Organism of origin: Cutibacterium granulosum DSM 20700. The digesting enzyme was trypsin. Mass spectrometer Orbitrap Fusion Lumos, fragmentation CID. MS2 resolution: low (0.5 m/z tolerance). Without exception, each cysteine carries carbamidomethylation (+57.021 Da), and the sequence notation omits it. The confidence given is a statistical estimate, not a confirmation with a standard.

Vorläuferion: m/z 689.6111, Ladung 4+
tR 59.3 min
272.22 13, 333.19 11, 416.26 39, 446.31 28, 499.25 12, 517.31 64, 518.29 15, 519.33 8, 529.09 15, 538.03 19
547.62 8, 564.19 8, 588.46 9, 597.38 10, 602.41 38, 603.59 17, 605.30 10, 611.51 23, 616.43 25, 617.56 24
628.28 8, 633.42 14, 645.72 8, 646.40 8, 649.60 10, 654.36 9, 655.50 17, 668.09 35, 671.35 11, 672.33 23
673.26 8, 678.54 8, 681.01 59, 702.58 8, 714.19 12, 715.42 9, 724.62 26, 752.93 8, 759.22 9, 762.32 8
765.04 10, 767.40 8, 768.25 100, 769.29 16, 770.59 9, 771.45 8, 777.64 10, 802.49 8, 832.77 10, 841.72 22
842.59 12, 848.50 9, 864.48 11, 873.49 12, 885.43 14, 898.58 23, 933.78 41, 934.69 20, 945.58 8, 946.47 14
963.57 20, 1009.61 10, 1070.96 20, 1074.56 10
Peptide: SYGDHTIVNSFSLTVHPGQVVALTGR 0.99
PTMs: none
Calculated mass: 2754.4089 Da
Matched intensity: 42%
Backbone bonds with an ion: 11 of 25
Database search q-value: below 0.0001
From protein: ABC transporter ATP-binding protein (H641_05853, U1EXK7)
Order taken from the database: S1-V8, N9-S10, V15-Q19, T24-R26
Peak identities:
y3 +TGR 333.19
y4 +L 446.31
y5 +A 517.31
y6 +V 616.43
y13++ 668.09
y14++ +L 724.62
y15++ +S 768.25
y16++ +F 841.72
b8 873.49
b10 +NS 1074.56
b10++ 538.03
b11++ +F 611.51
b14++ +SLT 762.32
b19+++ 681.01
b13-H2O++ 702.58
y5-H2O or y10++ 499.25
y5 isotope 518.29